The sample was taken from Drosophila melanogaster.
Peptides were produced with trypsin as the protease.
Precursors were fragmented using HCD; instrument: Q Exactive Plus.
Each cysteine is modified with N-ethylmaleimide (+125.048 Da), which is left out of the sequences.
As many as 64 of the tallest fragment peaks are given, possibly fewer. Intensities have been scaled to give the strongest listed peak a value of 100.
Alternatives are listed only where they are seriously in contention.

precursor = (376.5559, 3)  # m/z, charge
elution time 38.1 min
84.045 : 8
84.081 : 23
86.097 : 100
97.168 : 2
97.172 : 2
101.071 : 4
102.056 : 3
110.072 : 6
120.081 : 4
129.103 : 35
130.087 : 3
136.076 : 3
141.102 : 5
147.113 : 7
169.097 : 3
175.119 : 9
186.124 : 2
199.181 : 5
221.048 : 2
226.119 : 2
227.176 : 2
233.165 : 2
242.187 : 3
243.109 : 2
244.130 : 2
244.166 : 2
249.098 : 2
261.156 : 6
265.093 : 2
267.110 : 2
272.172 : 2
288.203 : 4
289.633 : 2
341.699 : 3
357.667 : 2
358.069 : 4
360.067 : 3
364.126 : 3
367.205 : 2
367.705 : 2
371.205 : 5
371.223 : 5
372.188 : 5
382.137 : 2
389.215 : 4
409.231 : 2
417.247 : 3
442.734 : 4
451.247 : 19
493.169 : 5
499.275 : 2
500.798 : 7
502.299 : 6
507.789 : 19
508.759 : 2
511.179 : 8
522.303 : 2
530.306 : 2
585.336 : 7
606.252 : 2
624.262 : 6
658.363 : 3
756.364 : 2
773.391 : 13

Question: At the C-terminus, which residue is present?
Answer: Arginine, symbol R.

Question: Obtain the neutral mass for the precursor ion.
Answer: It is 1126.646 Da, since (m/z − 1.00728) × 3 gives that value.

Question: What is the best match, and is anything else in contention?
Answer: ILKDQNQLR
Match confidence: 99%
Other possibilities: n/a

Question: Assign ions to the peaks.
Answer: 175.12 y1 | 288.20 y2 | 530.31 y4 | 658.36 y5 | 773.39 y6 | 451.25 y7(2+) | 507.79 y8(2+) | 227.18 b2 | 756.36 y6-NH3 | 442.73 y7-NH3(2+) | 499.28 y8-NH3(2+) | 199.18 a2 | 242.19 int. LK | 243.11 int. QN | 244.13 int. KD | 372.19 int. KDQ | 84.05 Imm-Q-NH3 | 84.08 Imm-K-NH3 | 86.10 Imm-L/I | 101.07 Imm-Q